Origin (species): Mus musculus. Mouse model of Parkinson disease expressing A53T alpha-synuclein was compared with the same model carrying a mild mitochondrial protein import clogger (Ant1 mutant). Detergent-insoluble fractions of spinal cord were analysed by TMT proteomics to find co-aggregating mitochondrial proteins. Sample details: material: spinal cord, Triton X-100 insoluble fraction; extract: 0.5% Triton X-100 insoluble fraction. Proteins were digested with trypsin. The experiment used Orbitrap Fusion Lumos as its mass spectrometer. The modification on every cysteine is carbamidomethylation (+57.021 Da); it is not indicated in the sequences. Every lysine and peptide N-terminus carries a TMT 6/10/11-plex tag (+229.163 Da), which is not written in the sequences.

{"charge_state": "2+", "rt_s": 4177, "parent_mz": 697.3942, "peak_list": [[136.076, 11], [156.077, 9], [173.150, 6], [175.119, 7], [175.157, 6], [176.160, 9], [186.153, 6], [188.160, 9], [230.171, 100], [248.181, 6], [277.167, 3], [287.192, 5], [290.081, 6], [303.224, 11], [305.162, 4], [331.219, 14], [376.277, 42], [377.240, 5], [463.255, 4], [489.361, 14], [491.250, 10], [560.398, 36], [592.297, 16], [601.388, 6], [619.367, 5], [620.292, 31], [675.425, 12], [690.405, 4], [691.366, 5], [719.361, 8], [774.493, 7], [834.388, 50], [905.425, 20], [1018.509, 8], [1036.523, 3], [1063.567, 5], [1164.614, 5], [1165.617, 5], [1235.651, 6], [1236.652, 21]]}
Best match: TCEVDALK
Confidence: very high, 99%
Other candidates: none found
Explained intensity: 74%; Bonds covered: 7 of 7; Species: Mus musculus
Interpreted peaks: 230.171 = intact tag | 834.388 = b5 | 376.277 = y1 | 560.398 = y3 | 620.292 = b3 | 905.425 = b6 | 592.297 = a3 | 331.219 = b1 | 489.361 = y2 | 675.425 = y4 | 303.224 = a1 | 491.250 = b2 | 1018.509 = b7 | 719.361 = b4 | 774.493 = y5 | 290.081 = int CE | 691.366 = a4 | 1063.567 = y7 | 463.255 = a2